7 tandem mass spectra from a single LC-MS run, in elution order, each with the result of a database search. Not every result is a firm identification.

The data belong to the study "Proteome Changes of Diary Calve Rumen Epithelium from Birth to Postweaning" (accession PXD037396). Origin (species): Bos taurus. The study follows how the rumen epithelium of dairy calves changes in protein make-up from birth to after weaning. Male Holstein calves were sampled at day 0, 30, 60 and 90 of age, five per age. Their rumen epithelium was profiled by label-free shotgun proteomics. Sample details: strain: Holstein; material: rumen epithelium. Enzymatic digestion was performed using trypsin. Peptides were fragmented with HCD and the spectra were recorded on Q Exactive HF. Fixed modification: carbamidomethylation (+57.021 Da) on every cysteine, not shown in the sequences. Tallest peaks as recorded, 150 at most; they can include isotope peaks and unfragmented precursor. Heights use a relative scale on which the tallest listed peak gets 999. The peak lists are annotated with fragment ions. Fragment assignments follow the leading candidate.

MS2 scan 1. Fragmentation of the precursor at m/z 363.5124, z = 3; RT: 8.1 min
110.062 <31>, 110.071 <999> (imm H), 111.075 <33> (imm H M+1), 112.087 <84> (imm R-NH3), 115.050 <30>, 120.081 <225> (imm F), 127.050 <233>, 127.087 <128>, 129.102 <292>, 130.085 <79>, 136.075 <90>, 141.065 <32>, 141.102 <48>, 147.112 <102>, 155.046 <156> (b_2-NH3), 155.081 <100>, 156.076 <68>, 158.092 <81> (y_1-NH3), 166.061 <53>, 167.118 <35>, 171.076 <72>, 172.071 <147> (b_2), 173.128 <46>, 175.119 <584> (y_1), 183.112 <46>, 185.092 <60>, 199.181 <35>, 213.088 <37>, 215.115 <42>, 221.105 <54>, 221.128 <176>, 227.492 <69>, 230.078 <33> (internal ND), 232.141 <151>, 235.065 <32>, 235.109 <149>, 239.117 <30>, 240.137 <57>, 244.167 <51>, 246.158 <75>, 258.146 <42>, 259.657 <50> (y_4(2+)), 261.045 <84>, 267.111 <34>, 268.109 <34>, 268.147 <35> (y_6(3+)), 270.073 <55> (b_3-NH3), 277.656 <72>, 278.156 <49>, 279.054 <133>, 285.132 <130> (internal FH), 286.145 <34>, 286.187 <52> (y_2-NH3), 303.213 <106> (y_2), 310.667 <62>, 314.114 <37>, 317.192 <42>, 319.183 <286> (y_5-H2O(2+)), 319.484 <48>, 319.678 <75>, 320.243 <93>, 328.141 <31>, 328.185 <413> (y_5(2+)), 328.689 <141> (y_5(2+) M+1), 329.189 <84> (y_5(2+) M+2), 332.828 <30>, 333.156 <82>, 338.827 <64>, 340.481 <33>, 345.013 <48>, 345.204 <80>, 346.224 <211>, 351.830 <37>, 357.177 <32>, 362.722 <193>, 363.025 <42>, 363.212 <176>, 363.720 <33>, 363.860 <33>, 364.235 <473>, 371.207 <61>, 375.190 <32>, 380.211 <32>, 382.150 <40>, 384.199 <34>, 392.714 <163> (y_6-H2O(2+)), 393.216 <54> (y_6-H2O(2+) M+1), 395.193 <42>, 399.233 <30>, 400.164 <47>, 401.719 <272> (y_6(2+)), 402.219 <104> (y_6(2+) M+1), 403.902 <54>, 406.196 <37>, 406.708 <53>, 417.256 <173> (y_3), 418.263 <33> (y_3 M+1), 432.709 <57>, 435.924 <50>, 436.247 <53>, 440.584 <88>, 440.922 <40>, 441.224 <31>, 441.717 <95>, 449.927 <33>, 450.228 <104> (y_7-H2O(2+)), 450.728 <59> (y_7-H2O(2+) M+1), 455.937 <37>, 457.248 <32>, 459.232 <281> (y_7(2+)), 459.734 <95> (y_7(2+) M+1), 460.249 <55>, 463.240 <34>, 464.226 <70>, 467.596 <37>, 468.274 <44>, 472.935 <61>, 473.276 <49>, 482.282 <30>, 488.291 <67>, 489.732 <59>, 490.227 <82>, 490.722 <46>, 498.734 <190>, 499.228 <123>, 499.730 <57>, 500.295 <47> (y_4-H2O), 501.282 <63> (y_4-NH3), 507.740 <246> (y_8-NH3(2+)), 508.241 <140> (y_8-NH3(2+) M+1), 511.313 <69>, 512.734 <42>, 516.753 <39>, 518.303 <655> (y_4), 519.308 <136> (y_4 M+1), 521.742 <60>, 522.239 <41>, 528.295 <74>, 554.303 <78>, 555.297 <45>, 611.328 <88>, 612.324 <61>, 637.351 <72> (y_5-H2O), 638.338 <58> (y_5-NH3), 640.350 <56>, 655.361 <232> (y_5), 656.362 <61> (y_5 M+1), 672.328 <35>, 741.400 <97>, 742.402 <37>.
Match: GNDFHTNKR, probability 99%

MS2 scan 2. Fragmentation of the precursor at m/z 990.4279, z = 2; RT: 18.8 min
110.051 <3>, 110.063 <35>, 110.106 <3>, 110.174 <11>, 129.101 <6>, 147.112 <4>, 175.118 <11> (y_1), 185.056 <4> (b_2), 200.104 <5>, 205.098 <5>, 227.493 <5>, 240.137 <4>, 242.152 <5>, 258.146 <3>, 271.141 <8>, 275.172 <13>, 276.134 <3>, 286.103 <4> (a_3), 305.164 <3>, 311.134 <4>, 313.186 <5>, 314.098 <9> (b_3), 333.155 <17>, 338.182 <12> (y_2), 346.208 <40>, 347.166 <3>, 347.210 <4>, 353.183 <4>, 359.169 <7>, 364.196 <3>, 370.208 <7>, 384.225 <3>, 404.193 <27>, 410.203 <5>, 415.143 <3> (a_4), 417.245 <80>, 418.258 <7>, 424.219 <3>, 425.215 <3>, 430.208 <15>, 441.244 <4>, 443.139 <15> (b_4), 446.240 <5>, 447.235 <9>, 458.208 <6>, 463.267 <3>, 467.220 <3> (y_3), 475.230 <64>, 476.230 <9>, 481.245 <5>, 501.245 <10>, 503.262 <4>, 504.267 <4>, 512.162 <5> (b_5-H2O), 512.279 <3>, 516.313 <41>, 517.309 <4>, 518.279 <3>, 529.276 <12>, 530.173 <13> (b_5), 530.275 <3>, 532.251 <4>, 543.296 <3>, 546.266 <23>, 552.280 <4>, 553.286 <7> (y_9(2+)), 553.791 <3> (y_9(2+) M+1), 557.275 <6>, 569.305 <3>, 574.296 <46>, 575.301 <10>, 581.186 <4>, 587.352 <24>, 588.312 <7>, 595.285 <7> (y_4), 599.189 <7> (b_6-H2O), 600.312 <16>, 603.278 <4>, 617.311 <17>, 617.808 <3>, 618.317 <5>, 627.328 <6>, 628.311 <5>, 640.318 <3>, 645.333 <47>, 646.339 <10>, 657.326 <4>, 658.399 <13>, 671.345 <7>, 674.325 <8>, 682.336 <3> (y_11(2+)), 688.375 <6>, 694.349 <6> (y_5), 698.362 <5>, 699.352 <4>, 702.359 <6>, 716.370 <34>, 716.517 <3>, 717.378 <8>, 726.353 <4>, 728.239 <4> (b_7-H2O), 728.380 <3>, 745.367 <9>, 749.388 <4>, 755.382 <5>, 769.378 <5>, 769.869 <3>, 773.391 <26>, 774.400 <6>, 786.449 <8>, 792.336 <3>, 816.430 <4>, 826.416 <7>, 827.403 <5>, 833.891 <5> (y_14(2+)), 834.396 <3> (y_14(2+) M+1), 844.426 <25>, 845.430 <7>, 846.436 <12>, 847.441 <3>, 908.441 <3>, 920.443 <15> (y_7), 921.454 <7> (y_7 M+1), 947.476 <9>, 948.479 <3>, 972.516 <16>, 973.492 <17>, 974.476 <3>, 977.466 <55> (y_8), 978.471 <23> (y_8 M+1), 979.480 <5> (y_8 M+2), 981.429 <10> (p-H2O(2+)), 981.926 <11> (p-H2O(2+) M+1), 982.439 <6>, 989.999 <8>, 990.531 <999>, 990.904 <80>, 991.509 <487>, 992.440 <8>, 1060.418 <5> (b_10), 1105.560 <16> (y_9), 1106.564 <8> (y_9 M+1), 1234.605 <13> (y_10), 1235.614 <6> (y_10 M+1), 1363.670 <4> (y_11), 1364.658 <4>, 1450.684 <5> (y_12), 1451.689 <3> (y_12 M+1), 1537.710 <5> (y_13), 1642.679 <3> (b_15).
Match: SN[Ammonia-loss]EESSEEKGPEVQEYR, probability 70%; else something else, probability 30%

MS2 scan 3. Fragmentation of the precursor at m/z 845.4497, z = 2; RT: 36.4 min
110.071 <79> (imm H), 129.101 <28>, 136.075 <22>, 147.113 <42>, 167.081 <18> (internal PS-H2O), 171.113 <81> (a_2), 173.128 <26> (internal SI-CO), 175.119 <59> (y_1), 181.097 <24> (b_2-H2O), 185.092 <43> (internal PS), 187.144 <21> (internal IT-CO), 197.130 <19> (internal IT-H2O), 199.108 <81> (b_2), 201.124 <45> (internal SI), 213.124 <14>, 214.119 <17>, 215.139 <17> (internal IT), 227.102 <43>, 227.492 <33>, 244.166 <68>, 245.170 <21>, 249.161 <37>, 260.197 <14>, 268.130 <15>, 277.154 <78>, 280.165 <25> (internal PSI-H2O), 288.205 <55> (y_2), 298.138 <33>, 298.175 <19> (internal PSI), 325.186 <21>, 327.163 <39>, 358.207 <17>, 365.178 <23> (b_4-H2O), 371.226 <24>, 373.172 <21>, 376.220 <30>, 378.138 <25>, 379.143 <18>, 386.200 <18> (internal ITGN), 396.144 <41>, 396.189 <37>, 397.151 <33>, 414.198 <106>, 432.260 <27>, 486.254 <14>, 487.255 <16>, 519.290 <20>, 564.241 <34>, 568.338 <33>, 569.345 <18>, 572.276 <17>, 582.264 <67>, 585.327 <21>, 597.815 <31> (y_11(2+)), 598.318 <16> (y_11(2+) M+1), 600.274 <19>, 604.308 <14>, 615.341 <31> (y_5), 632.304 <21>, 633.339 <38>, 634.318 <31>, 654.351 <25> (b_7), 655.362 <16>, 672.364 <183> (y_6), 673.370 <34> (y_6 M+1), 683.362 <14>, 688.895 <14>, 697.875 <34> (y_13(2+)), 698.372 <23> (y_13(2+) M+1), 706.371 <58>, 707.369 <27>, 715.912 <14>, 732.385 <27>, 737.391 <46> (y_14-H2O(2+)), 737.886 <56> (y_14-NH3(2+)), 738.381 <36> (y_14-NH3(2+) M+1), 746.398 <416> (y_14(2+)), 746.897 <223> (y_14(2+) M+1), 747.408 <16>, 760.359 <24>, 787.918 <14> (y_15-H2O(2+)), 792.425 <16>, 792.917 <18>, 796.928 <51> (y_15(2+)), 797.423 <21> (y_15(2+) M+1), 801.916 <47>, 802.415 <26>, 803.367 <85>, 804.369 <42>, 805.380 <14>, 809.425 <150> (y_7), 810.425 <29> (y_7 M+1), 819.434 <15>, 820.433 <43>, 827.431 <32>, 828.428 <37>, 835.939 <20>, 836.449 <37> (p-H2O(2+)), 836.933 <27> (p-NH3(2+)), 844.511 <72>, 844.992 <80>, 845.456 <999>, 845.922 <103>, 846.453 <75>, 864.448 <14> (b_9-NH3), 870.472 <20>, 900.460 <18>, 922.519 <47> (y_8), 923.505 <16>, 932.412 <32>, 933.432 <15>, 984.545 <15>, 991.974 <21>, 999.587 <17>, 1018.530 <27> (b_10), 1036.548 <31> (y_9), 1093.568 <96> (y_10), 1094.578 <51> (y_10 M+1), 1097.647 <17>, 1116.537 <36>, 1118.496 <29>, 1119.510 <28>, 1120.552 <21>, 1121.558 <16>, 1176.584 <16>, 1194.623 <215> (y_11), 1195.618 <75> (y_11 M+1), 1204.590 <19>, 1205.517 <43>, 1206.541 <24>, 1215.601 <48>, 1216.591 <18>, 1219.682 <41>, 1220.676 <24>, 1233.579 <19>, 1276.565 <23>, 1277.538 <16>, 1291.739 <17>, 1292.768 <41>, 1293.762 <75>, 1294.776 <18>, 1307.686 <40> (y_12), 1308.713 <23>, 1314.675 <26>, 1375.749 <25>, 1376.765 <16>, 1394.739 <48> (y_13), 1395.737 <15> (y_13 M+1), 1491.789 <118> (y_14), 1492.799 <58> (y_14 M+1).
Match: PTPSITGNLHGPTELR, probability 99%

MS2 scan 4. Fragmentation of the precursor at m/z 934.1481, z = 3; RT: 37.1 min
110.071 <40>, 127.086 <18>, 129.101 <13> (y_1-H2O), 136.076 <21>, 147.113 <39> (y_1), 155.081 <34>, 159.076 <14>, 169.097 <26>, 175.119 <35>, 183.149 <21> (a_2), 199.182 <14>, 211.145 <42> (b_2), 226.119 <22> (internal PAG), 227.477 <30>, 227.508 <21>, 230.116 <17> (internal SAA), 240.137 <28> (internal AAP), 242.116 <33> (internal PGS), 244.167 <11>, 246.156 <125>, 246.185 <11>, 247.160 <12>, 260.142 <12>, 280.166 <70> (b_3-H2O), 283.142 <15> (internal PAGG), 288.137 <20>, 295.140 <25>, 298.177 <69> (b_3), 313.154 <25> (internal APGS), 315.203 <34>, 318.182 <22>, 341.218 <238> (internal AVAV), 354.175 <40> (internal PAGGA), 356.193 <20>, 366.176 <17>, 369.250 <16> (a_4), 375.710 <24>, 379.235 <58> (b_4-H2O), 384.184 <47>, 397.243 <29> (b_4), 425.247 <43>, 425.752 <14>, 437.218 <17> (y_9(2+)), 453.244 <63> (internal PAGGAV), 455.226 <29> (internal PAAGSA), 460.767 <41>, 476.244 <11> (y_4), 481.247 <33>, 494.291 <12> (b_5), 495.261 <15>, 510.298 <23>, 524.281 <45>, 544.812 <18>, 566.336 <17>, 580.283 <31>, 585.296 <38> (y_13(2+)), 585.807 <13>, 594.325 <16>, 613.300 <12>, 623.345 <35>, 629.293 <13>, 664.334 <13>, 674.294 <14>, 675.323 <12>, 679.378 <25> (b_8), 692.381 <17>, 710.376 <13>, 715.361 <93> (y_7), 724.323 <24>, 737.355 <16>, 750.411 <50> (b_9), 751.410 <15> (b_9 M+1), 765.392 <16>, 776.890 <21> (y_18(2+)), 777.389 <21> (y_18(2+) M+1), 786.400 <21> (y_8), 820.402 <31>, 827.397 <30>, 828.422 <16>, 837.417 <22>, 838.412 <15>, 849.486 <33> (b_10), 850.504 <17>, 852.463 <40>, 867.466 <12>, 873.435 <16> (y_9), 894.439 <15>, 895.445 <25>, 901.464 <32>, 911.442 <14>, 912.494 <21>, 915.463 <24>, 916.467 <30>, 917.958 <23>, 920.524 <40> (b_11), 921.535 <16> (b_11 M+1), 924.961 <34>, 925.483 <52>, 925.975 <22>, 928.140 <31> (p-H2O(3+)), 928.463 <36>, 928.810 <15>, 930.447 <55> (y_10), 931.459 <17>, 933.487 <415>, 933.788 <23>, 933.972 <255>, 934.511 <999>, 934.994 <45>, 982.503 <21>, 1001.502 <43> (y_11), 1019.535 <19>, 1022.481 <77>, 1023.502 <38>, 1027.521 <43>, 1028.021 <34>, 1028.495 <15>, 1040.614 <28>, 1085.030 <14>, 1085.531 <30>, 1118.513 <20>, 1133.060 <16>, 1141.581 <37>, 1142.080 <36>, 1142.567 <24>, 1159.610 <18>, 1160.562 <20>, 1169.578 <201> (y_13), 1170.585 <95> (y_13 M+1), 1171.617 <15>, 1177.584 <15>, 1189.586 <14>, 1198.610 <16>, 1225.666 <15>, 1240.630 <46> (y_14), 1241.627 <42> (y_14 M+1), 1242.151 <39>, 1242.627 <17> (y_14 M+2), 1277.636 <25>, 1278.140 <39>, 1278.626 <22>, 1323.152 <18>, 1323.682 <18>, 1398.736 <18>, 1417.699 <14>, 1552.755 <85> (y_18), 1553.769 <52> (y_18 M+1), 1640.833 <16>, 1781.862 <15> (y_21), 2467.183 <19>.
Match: [Delta:H(2)C(2)]-LASVPAGGAVAVSAAPGSAAPAAGSAPAAAEEK, probability 85%; else something else, probability 15%

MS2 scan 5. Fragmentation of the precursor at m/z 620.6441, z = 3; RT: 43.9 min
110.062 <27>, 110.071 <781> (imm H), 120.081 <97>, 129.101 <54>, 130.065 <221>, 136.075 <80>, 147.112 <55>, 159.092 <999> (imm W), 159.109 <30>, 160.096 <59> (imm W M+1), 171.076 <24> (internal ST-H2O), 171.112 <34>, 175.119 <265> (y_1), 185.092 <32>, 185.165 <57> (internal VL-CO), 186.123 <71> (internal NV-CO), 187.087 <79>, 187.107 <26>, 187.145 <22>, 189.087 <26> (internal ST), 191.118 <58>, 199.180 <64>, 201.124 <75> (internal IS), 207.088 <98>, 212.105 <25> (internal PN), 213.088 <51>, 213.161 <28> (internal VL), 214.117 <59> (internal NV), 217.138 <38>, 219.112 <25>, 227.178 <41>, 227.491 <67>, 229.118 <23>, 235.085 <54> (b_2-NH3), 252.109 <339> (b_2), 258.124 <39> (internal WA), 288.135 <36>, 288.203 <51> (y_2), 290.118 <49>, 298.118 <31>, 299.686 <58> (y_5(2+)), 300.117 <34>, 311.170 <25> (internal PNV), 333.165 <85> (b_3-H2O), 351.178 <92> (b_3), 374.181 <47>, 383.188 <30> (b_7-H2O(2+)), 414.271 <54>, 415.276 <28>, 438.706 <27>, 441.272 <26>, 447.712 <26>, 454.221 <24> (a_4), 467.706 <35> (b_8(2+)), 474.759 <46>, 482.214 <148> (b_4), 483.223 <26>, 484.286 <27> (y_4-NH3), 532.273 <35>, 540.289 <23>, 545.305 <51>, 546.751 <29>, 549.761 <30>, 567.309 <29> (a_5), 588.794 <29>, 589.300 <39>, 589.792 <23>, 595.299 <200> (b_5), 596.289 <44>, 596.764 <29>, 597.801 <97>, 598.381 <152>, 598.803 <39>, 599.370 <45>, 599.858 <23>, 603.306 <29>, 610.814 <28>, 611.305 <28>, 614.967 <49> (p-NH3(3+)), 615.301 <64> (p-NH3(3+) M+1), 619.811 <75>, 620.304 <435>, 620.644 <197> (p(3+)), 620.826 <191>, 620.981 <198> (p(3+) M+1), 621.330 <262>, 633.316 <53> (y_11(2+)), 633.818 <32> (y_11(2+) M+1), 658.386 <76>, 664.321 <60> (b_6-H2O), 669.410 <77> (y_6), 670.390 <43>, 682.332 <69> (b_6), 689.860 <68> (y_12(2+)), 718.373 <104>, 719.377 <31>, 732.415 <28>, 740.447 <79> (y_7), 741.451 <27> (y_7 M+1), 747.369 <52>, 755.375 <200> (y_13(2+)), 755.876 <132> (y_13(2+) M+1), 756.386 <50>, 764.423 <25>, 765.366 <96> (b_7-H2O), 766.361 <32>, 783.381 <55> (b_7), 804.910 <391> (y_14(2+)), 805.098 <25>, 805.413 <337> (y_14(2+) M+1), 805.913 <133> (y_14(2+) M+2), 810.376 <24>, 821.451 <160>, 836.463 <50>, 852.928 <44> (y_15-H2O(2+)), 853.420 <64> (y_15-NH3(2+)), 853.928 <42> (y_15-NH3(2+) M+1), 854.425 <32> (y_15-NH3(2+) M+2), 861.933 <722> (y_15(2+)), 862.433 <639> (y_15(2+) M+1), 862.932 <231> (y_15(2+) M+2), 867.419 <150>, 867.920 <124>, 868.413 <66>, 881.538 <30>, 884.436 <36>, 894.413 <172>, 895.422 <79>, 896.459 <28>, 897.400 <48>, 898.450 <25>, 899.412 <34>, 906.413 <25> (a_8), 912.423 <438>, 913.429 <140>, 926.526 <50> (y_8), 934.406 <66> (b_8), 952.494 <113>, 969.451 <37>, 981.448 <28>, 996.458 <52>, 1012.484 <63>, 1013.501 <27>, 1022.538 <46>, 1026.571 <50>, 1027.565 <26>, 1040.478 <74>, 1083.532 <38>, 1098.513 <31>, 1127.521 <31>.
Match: HNVMISTEWAAPNVLR, carrying a sodium ion in place of a proton (+21.982 Da) at an undetermined site, probability 90%

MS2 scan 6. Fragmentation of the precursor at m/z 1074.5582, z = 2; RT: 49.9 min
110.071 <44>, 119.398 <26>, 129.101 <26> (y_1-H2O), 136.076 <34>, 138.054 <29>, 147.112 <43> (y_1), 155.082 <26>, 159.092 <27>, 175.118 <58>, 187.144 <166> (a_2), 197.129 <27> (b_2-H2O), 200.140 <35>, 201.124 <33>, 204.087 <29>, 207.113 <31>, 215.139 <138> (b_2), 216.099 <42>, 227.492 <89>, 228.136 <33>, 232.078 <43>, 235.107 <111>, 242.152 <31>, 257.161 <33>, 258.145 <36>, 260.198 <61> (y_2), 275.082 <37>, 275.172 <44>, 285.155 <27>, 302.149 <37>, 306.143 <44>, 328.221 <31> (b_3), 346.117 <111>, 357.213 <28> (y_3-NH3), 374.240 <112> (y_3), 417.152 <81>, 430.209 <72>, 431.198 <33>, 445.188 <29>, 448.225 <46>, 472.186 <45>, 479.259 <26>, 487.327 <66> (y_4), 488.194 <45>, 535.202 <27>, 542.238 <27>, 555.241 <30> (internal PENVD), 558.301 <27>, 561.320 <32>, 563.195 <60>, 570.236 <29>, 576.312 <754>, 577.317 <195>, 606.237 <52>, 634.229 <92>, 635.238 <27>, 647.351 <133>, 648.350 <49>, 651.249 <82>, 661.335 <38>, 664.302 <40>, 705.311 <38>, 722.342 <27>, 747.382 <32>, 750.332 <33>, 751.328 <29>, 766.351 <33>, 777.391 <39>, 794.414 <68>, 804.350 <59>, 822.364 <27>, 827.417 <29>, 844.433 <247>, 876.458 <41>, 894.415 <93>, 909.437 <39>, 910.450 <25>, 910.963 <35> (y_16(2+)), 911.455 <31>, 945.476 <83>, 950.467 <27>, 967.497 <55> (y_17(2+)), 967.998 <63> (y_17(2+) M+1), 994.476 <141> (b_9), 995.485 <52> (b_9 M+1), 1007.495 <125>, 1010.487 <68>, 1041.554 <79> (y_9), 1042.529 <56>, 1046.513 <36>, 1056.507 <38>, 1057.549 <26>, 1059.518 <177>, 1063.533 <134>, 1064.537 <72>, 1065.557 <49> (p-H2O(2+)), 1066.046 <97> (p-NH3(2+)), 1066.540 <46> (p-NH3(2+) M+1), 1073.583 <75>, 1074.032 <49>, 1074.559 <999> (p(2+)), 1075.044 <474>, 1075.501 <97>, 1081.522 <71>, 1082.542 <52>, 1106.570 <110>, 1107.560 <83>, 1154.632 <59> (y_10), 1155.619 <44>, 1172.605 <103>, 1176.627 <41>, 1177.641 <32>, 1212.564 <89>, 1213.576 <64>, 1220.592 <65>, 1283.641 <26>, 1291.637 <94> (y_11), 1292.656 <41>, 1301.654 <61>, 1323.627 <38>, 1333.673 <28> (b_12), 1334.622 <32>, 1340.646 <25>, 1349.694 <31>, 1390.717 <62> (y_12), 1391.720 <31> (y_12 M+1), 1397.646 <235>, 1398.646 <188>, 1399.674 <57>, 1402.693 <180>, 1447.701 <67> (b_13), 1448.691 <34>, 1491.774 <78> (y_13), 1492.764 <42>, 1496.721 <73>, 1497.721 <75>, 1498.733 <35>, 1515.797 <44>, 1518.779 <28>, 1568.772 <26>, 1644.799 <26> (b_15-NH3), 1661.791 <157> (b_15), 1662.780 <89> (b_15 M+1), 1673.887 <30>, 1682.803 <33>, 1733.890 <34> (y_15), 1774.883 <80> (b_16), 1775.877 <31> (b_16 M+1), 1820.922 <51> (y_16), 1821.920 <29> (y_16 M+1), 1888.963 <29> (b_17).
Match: TILSNQTVDIPENVDINLK with a sodium ion in place of a proton (+21.982 Da) (unlocalised), probability 90%

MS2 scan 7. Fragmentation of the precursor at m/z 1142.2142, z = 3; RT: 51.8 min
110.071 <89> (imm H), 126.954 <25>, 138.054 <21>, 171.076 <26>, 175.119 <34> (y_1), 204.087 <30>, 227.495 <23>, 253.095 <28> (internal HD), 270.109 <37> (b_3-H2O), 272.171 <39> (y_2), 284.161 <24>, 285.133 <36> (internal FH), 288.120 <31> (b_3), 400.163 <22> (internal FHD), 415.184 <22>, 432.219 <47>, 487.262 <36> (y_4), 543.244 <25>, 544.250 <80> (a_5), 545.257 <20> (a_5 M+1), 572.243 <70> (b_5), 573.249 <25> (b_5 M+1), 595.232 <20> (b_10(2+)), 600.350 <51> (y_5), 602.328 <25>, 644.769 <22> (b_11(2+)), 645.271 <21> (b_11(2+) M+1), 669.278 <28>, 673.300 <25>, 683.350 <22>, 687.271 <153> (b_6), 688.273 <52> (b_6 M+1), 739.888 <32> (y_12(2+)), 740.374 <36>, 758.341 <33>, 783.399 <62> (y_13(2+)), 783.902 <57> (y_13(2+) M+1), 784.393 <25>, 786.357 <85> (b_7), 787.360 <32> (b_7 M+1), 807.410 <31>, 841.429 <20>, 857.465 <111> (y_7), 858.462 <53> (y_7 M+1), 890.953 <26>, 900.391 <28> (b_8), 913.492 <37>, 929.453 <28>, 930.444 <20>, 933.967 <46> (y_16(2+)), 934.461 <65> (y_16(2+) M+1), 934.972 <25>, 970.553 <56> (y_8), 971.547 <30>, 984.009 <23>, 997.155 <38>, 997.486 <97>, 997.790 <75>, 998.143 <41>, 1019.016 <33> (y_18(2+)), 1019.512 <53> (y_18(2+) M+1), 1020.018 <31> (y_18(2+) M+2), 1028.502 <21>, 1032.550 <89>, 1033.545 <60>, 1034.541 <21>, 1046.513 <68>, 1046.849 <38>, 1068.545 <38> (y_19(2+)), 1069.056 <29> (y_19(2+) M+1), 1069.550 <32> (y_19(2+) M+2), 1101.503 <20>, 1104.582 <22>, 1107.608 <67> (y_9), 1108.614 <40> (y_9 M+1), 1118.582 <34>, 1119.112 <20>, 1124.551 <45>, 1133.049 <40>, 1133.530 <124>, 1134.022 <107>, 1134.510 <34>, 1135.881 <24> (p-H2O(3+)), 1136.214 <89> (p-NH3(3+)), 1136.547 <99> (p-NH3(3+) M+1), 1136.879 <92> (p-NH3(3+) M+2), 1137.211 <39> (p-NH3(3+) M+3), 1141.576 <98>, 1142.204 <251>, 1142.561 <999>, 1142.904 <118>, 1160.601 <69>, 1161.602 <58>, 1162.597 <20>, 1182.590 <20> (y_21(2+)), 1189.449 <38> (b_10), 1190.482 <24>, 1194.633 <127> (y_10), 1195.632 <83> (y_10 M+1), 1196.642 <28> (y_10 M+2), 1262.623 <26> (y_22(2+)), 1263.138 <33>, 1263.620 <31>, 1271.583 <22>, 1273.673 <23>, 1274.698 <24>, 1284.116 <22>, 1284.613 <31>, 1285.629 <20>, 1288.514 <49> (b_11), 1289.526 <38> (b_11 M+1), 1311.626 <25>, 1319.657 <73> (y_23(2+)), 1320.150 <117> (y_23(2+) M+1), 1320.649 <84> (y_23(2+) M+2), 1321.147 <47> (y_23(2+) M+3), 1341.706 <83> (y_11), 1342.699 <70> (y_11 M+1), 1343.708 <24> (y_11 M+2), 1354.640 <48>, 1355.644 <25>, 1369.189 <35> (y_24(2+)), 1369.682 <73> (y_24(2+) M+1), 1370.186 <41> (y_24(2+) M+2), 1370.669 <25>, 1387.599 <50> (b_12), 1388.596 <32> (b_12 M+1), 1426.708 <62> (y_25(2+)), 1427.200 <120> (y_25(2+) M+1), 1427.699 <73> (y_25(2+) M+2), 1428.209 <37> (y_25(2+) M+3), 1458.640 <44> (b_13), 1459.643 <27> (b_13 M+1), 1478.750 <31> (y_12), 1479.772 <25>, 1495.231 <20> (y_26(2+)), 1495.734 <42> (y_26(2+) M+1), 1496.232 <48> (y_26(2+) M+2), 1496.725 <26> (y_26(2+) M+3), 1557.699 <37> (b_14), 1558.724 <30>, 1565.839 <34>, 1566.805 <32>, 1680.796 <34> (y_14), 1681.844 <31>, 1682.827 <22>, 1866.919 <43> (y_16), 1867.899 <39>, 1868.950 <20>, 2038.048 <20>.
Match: ASEFHDVNCEVVAVSVDSHFSHLAWINTPR via the M+1 peak, probability 99%